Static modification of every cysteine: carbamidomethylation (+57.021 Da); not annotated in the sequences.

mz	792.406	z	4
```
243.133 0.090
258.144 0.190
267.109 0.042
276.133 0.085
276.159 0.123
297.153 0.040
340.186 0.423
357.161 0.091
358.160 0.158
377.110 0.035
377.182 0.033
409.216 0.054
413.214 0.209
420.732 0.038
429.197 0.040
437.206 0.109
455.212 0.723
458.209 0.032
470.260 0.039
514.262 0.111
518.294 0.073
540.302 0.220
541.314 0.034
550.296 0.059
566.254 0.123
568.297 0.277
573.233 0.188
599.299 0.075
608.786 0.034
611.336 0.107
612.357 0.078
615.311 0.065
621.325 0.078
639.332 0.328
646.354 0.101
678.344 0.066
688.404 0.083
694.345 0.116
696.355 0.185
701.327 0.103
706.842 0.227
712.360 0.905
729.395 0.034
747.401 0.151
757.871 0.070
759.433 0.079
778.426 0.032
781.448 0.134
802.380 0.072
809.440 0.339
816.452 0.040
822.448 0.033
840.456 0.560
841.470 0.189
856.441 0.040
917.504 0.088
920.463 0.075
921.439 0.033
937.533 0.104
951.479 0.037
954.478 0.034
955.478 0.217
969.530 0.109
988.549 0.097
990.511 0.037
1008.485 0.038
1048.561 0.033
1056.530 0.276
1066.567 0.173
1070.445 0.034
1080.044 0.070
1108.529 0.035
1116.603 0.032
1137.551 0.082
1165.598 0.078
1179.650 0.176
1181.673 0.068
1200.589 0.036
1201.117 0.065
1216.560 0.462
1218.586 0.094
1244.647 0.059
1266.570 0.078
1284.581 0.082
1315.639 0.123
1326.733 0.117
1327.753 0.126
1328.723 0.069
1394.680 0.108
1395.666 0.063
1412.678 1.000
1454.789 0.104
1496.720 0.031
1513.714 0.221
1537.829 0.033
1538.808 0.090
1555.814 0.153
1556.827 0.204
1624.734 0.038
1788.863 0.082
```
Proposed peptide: AQPLEDLAGLKELFQTPVCTDKPTTHEK
Confidence: 99%
Mods: only the fixed ones | Molecular formula: C139H224N36O46S | Calculated monoisotopic mass: 3165.6016 Da | Explained intensity: 63% | From protein: Proliferation marker protein Ki-67 (MKI67, P46013) | Measured neutral mass: 3165.595 Da | Order not fixed by the main ion series: A1-P3, L4-L10, K11-E12, F14-Q15, E27-K28
Labelled peaks:
| m/z | ion |
|---|---|
| 276.159 | y2 +EK |
| 413.214 | y3 +H |
| 514.262 | y4 +T |
| 615.311 | y5 +T |
| 712.360 | y6 +P |
| 840.456 | y7 +K |
| 420.732 | y7^2+ |
| 955.478 | y8 +D |
| 1056.530 | y9 +T |
| 1216.560 | y10 +C |
| 608.786 | y10^2+ |
| 1315.639 | y11 +V |
| 1412.678 | y12 +P |
| 706.842 | y12^2+ |
| 1513.714 | y13 +T |
| 1788.863 | y15 +FQ |
| 951.479 | y16^2+ +L |
| 1080.044 | y18^2+ +KE |
| 297.153 | b3 +AQP |
| 258.144 | y2-18 |
| 694.345 | y6-18 |
| 822.448 | y7-18 |
| 1394.680 | y12-18 |
| 1395.666 | y12-17 |
| 1496.720 | y13-17 |
| 1624.734 | y14-17 |
| 990.511 | b10-18 |
| 917.504 | b17-18^2+ |
| 243.133 | LE internal |
| 267.109 | HE internal |
| 276.133 | FQ internal |
| 340.186 | PLE internal |
| 357.161 | PVC internal |
| 358.160 | LED internal |
| 377.110 | CTD internal |
| 377.182 | FQT internal |
| 429.197 | EDLA internal |
| 455.212 | PLED internal |
| 458.209 | TPVC internal |
| 518.294 | KELF internal |
| 566.254 | PTTHE internal |
| 568.297 | PLEDL internal |
| 573.233 | PVCTD internal |
| 639.332 | PLEDLA internal |
| 701.327 | PVCTDK internal |

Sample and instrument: Taxon: Homo sapiens. Sample details: material: cultured cells; fraction: HILIC fraction 13. Protease used: trypsin. Ions fragmented via HCD.